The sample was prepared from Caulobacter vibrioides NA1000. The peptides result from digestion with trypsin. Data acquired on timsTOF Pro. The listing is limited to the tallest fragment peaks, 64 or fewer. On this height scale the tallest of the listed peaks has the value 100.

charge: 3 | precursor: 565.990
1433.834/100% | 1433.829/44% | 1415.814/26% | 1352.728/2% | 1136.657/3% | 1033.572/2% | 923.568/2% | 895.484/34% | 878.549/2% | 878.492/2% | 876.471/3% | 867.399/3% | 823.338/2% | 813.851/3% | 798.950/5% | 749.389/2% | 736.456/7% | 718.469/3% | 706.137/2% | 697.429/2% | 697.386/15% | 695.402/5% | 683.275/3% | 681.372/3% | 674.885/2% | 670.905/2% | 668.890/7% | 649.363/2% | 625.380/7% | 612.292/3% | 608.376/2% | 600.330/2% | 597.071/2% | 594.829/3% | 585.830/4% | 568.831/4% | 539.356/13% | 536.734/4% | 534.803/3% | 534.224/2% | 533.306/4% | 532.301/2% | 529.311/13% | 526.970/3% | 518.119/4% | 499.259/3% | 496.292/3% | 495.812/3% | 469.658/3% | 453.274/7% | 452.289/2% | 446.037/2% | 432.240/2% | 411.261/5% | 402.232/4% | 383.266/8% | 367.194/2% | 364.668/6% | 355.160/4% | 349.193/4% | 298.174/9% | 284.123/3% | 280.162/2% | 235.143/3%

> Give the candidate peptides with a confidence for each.
VYPSLLKPTPAPGEVK
Conf.: almost certain, 99%
Close rivals: -

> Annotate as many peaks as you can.
432.240: y(4)
600.330: y(6)
697.386: y(7)
349.193: y(7)^2
895.484: y(9)
1136.657: y(11)
568.831: y(11)^2
625.380: y(12)^2
668.890: y(13)^2
1433.834: y(14)
798.950: y(15)^2
1415.814: y(14)-H2O
235.143: a(2)
280.162: internal PSL-H2O
284.123: internal PGE
298.174: internal PSL
355.160: internal APGE
367.194: internal PTPA

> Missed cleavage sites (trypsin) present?
None were missed.

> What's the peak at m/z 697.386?
Identity of m/z 697.386: y(7) - the last 7 residues (PAPGEVK), charge 1+.

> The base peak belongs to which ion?
m/z 1433.834 is labelled y(14), which refers to the last 14 residues (PSLLKPTPAPGEVK), charge 1+.